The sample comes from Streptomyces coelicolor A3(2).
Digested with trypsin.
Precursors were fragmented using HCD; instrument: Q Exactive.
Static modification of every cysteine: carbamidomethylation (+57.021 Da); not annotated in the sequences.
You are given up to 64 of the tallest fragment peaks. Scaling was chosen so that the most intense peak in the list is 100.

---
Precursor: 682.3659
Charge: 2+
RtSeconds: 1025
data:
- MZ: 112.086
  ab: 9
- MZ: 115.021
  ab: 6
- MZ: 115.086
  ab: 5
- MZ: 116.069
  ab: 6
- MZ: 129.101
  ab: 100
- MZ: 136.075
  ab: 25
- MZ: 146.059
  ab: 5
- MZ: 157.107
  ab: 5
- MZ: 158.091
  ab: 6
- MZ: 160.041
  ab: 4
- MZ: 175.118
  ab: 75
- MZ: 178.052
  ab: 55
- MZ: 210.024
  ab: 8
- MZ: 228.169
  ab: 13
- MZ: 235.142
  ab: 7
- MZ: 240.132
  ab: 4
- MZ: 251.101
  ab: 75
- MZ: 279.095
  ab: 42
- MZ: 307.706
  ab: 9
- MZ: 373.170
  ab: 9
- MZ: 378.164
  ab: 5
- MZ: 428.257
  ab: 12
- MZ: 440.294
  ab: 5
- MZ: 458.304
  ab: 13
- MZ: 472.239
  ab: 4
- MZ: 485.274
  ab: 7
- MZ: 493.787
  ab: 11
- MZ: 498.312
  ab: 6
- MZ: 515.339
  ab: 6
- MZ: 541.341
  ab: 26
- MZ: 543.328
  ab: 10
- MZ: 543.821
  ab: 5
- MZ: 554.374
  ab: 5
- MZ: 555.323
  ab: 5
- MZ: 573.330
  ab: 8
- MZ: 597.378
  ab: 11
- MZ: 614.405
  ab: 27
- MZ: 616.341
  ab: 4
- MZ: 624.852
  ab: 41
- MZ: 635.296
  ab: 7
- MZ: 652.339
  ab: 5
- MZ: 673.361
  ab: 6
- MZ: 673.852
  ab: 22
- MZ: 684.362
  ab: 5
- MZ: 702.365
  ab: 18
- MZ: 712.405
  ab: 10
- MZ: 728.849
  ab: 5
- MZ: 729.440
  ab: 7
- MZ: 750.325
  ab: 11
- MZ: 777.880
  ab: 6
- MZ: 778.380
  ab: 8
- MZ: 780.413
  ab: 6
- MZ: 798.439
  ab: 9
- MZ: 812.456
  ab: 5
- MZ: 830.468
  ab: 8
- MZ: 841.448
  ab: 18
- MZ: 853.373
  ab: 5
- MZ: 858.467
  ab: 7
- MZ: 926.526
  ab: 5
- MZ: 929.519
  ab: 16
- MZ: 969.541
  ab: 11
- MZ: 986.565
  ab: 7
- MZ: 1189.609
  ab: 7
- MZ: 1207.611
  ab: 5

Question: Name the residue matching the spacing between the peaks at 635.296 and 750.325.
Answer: The residue matching the gap of 115.029 is aspartate (D), residue mass 115.027.

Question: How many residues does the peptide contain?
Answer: 11 amino acid residues.

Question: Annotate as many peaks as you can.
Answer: y(1) (175.118); y(4) (515.339); y(5) (614.405); y(5)^2 (307.706); y(7) (858.467); y(8) (986.565); y(8)^2 (493.787); y(10)^2 (624.852); b(2) (279.095); b(3) (378.164); b(5) (635.296); b(6) (750.325); b(10) (1189.609); y(1)-H2O (157.107); y(1)-NH3 (158.091); y(4)-NH3 (498.312); y(5)-NH3 (597.378); y(6)-NH3 (712.405); y(7)-NH3 (841.448); y(8)-NH3 (969.541); y(8)-NH3^2 (485.274); y(10)-NH3^2 (616.341); a(2) (251.101); p-H2O^2 (673.361); p-NH3^2 (673.852); int. VK (228.169); int. KED (373.170); int. VAIR (440.294); int. VKED (472.239); immonium R-NH3 (112.086); immonium Y (136.075)

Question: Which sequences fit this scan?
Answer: DYVKEDVAIRR
Reliability: secure, 99%

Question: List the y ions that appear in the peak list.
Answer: y1, y4, y5, y7, y8 and y10.